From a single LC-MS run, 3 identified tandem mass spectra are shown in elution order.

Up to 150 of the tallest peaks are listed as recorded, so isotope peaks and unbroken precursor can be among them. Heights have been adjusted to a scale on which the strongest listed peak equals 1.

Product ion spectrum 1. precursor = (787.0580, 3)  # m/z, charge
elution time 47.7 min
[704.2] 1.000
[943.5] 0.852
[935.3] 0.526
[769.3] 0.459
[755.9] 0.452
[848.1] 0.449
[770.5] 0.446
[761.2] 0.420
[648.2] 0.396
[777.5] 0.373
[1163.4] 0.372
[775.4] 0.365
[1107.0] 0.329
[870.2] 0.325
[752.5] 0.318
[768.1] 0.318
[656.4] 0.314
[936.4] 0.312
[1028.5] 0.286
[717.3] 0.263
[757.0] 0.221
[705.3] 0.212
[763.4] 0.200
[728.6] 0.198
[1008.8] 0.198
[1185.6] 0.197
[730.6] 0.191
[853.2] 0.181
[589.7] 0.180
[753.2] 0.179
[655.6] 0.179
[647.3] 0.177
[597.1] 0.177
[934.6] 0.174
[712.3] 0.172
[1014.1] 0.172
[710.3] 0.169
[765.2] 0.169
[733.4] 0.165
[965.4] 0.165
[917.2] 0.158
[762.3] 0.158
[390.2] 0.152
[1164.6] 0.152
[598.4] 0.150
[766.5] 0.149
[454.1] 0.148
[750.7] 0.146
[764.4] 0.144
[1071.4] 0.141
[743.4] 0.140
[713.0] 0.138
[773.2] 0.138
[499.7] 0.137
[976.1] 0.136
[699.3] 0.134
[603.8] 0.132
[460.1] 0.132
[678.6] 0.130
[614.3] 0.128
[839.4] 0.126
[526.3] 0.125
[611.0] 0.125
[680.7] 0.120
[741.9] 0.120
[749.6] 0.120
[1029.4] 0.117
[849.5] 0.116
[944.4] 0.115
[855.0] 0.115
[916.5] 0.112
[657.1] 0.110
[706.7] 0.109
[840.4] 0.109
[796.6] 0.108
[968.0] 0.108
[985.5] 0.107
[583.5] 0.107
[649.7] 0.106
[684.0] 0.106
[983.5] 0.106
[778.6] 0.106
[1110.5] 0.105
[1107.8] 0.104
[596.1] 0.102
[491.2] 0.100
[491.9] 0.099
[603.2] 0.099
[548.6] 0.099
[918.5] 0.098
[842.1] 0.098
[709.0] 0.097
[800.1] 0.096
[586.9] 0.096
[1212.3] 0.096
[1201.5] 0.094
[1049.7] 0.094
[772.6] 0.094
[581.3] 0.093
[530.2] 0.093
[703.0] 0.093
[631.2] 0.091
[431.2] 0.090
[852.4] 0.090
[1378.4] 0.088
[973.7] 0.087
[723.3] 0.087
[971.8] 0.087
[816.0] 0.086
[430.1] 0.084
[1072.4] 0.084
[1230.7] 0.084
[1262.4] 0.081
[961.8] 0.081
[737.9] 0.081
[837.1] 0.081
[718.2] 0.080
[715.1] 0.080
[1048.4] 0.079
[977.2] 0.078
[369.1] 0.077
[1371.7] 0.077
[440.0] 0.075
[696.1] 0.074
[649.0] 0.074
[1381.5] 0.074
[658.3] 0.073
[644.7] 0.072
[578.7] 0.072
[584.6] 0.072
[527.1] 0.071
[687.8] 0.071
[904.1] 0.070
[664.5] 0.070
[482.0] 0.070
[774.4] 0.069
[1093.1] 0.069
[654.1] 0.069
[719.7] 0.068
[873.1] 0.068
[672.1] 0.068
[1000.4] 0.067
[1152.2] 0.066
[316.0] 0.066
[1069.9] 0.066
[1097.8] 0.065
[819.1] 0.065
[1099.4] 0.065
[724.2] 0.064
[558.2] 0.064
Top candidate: TPVKEPNSENVDISSGGGVTGWK selected as M+1
Certainty: fairly confident, 90%
Modified residues: none | Molecular formula: C101H160N28O37 | Bonds covered: 10 of 22 | Neutral mass: 2358.152 Da (M+1 peak)
Fragment ions:
| m/z | ion |
|---|---|
| 316.0 | y2-NH3 |
| 390.2 | y3 |
| 548.6 | b10++ |
| 598.4 | b11++ |
| 655.6 | b12++ |
| 704.2 | y7 |
| 705.3 | y7 13C |
| 712.3 | b13++ |
| 755.9 | b14++ |
| 761.2 | y8 |
| 762.3 | y8 13C |
| 848.1 | y9 |
| 853.2 | b8 |
| 935.3 | y10 |
| 936.4 | y10 13C |
| 1048.4 | y11 |
| 1107.0 | b22++ |
| 1163.4 | y12 |

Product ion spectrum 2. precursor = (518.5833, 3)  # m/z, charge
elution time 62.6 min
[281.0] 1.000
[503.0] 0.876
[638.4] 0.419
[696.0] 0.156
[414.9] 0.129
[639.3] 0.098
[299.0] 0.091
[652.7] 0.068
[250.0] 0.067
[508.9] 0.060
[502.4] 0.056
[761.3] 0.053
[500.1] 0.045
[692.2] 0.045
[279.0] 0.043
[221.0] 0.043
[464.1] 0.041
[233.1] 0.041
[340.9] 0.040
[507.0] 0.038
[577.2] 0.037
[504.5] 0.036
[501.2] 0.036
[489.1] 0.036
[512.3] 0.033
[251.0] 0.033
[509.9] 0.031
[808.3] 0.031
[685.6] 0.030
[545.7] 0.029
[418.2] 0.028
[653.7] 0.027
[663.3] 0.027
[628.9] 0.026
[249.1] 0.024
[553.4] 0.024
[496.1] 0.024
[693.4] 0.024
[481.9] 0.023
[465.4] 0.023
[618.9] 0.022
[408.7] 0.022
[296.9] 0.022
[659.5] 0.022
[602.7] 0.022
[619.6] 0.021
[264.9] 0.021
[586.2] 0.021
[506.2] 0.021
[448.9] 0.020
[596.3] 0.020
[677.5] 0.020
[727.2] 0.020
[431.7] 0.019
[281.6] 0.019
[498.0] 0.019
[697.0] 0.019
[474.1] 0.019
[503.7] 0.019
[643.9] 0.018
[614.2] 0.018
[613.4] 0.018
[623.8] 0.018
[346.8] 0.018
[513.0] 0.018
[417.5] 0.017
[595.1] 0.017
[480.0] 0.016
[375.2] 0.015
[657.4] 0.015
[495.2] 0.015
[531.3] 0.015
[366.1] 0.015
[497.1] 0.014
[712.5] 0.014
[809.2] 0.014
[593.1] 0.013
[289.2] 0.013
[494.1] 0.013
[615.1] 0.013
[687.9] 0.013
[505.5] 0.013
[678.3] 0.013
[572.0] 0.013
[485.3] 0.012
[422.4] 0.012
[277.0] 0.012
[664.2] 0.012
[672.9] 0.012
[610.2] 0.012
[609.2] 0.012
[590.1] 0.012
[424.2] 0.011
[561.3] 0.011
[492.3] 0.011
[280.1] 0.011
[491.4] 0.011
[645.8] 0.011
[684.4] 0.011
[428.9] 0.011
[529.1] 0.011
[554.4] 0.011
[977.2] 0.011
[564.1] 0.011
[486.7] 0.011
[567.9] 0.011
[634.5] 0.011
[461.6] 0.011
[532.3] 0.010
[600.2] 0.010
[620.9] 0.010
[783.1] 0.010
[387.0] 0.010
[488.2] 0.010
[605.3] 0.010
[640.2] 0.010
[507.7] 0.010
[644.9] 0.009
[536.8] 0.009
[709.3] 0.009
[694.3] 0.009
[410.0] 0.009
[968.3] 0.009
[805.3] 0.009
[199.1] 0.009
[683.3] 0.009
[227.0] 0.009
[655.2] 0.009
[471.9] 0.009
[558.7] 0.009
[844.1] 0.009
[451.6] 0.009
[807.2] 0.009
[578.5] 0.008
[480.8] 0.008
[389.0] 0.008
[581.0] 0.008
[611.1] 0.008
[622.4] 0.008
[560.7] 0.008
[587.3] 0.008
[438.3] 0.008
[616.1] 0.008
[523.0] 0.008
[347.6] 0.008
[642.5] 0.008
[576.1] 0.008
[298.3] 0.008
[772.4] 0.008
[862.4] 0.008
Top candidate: YDGIHYLDIVDCK
Certainty: confident, 99%
Modified residues: none | Molecular formula: C70H104N16O22S | Bonds covered: 7 of 12 | Neutral mass: 1552.728 Da
Fragment ions:
| m/z | ion |
|---|---|
| 250.0 | y2 |
| 279.0 | b2 |
| 464.1 | y4 |
| 489.1 | b8++ |
| 545.7 | b9++ |
| 577.2 | y5 |
| 586.2 | b5 |
| 587.3 | b5 13C |
| 638.4 | y11++ |
| 652.7 | b11++ |
| 692.2 | y6 |
| 693.4 | y6 13C |
| 696.0 | y12++ |

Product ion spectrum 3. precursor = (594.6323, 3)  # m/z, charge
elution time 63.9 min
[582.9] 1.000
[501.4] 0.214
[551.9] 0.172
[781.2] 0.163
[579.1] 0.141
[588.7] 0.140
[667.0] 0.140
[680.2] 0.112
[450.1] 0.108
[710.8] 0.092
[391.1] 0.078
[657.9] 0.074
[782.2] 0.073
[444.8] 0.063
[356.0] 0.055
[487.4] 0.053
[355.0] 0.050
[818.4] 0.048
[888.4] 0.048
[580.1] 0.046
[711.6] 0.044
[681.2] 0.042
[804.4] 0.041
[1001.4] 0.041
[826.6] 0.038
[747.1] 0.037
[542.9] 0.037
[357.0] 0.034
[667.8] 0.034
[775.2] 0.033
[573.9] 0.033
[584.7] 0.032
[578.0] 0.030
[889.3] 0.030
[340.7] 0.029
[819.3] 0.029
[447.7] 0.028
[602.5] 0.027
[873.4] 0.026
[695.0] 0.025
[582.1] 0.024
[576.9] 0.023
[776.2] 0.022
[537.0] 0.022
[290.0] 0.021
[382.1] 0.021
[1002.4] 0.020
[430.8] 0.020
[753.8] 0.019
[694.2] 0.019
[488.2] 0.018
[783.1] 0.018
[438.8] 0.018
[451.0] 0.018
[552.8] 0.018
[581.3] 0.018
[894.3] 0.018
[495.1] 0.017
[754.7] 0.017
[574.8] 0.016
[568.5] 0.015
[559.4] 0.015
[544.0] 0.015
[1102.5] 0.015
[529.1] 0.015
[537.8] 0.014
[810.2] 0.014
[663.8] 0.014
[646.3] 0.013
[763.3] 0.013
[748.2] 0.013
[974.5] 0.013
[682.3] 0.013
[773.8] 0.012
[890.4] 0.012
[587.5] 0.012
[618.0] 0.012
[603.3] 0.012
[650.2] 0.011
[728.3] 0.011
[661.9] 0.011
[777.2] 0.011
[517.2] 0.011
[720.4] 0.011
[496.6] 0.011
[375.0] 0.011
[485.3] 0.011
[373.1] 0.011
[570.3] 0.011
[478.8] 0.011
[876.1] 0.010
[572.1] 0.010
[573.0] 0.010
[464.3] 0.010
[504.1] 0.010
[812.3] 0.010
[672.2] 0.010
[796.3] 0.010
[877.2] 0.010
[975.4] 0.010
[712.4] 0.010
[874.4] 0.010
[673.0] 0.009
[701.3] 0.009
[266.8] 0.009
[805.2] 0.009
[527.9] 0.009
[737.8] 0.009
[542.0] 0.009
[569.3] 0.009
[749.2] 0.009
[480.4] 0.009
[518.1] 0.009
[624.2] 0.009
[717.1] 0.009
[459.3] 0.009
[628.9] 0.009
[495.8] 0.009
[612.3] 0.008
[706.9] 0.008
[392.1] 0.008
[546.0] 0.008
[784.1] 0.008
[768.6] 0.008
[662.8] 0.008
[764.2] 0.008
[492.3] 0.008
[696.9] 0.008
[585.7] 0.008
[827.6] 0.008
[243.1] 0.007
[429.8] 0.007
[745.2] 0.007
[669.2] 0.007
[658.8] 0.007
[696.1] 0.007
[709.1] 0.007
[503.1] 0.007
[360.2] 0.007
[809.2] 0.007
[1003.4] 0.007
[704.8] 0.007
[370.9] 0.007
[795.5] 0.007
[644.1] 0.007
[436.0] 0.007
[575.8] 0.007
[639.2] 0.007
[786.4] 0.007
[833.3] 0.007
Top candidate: KQFLEELLTTQ(deam)C(cam)DR
Certainty: confident, 99%
Modified residues: deamidation on Q11 and carbamidomethylation on C12 | Molecular formula: C76H124N20O27S | Bonds covered: 6 of 13 | Neutral mass: 1780.875 Da
Fragment ions:
| m/z | ion |
|---|---|
| 340.7 | y5++ |
| 391.1 | y6++ |
| 444.8 | b7++ |
| 447.7 | y7++ |
| 450.1 | y3 |
| 451.0 | y3 13C |
| 501.4 | b8++ |
| 551.9 | b9++ |
| 579.1 | y4 |
| 580.1 | y4 13C |
| 588.7 | precursor-H2O+++ |
| 602.5 | b10++ |
| 667.0 | b11++ |
| 680.2 | y5 |
| 681.2 | y5 13C |
| 781.2 | y6 |
| 782.2 | y6 13C |
| 804.4 | b13++ |
| 888.4 | b7 |
| 889.3 | b7 13C |
| 1001.4 | b8 |
| 1002.4 | b8 13C |

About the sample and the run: Proteolytic enzyme: trypsin. MS2 fragmentation method: CID. The fragment scans are low resolution (about ±0.5 m/z).